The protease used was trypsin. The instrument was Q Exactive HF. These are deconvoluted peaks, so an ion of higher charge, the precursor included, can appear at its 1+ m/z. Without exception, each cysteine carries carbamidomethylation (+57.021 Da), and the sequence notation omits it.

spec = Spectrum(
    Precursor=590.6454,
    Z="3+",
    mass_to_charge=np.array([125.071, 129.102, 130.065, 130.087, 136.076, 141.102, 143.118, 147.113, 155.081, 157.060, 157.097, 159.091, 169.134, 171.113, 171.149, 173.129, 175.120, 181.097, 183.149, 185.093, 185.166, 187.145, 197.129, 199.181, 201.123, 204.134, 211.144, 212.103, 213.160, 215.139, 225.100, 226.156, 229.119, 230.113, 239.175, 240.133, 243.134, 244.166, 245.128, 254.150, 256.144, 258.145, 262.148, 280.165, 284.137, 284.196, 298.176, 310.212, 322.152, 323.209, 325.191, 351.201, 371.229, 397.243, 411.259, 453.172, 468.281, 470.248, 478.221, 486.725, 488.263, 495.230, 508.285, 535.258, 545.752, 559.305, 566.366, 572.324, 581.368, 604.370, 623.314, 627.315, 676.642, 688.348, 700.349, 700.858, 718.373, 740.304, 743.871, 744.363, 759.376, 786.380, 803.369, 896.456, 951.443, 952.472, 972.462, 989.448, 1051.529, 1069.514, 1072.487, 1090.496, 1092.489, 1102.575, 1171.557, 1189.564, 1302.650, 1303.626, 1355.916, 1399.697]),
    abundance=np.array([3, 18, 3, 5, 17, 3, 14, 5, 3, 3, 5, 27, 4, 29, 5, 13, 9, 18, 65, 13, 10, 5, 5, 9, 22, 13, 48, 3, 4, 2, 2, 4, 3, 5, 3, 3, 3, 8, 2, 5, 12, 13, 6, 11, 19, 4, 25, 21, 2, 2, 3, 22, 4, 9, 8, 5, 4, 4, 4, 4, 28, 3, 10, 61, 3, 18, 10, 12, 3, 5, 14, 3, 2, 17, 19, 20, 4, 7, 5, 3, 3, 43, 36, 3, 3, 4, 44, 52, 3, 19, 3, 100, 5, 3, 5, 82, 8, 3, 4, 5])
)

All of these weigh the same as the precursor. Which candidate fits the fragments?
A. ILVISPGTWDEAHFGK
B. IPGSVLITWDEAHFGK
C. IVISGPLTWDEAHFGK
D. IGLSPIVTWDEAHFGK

IGLSPIVTWDEAHFGK, labeled D. Matched b and y ions by option: 11 for A, 12 for B, 12 for C and 21 for D.

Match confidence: 99%
Assigned peaks: y1-18 = 129.10, y1-17 = 130.09, a2 = 143.12, y1 = 147.11, int. SP-28 = 157.10, immonium W = 159.09, b2 = 171.11, int. LS-28 = 173.13, int. PI-28 = 183.15, int. SP = 185.09, int. IV-28 = 185.17, int. LS = 201.12, y2 = 204.13, int. PI = 211.14, int. IV = 213.16, int. GLS-18 = 240.13, int. GLS = 258.15, int. LSP-18 = 280.17, b3 = 284.20, int. LSP = 298.18, int. PIV = 310.21, y3 = 351.20, b4 = 371.23, int. SPIV = 397.24, int. LSPI = 411.26, int. DEAH = 453.17, b5 = 468.28, y4-18 = 470.25, y4 = 488.26, y8^2 = 495.23, y9^2 = 545.75, y5 = 559.31, b6 = 581.37, y6 = 688.35, y12^2 = 700.35, y13^2 = 743.87, y7 = 803.37, y8 = 989.45, y9-18 = 1072.49, y9 = 1090.50, y10-18 = 1171.56, y10 = 1189.56, y11 = 1302.65, y12 = 1399.70